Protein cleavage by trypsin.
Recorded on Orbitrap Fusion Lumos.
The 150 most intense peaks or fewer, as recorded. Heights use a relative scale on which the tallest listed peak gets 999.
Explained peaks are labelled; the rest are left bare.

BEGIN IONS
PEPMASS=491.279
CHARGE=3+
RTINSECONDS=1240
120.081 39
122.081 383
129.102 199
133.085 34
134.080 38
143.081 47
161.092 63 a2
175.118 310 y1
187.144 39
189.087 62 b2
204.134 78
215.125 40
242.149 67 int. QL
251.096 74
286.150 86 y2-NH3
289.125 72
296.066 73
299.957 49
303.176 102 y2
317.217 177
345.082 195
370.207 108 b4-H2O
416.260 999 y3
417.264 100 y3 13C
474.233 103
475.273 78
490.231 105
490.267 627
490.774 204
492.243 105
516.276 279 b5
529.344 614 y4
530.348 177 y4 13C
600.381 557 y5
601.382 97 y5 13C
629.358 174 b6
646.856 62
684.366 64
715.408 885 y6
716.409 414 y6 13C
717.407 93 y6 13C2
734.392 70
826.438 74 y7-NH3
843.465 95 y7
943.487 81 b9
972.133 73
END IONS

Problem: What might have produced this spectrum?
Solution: STKAQLQDAIIQR, 99%